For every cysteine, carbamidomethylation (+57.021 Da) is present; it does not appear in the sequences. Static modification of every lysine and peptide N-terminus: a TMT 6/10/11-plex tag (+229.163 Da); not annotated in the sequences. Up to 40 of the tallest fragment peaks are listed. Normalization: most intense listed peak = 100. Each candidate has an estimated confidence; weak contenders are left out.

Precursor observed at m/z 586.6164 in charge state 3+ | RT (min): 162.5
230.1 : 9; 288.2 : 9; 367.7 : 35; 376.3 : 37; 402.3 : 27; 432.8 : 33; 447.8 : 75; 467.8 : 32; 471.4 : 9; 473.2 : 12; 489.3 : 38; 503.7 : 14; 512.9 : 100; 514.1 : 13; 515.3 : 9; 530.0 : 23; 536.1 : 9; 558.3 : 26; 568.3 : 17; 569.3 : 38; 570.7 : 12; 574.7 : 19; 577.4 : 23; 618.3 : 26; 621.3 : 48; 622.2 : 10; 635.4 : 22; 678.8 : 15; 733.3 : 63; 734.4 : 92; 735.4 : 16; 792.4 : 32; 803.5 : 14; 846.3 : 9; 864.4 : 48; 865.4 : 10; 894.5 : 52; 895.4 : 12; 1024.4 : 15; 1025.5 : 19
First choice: DYILCMDESNLR
How sure: 0.99
PTMs: only the fixed ones; Calculated monoisotopic mass: 1756.8327 Da; Backbone bonds with an ion: 9 of 11; Stretches of unproven order: D1-I3
Marked peaks:
  288.2 y2
  402.3 y3
  432.8 y7^2
  471.4 y4-18
  489.3 y4
  503.7 y8-18^2
  512.9 y8^2
  569.3 y9^2
  570.7 b7^2
  618.3 y5
  621.3 b3
  622.2 b3 isotope
  635.4 b8^2
  678.8 b9^2
  733.3 y6
  734.4 b4
  735.4 b4 isotope
  792.4 b11^2
  846.3 y7-18
  864.4 y7
  865.4 y7 isotope
  894.5 b5
  895.4 b5 isotope
  1024.4 y8
  1025.5 b6

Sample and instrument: Taxon: Rattus norvegicus. The sample: strain: Han Wistar (RjHan:WI); time: 12 weeks on diet; diet: CDAA and CSAA animals mixed in one TMT plex. The sample was digested using trypsin. The fragmentation method was CID, and the measurements were made on Orbitrap Fusion Lumos. MS2 resolution: low (0.5 m/z tolerance).